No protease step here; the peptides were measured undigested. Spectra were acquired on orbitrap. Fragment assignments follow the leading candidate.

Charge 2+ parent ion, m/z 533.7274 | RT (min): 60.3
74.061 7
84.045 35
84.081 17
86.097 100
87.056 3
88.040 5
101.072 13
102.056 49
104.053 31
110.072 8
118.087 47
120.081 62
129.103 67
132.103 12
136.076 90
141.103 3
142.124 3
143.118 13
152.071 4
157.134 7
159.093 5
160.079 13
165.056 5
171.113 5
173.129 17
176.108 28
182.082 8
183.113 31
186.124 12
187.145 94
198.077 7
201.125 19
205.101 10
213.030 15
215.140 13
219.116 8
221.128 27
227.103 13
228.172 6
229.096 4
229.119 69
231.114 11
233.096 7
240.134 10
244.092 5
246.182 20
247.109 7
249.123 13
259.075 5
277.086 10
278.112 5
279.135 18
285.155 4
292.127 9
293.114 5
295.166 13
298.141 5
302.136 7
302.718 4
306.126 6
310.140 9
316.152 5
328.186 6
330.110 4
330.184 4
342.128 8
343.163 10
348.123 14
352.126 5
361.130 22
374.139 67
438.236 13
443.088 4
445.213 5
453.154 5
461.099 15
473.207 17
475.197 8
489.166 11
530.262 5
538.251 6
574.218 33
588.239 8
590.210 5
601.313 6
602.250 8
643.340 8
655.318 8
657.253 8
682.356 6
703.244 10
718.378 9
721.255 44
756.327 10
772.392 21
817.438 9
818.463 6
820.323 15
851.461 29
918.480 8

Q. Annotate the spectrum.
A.
y1	118.087
b2	233.096
b3	348.123
b5	574.218
b6	721.255
b7	820.323
y2-H2O	229.119
y3-H2O	328.186
b3-H2O	330.110
b6-CH4SO	657.253
b6-H2O	703.244
b7-CH4SO	756.327
a2	205.101
T immonium	74.061
E-H2O immonium	84.045
D immonium	88.040
E immonium	102.056
M immonium	104.053

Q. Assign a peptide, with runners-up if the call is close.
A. MTDPEM[+15.9949]VEV
Probability: 0.99
Competing matches: none close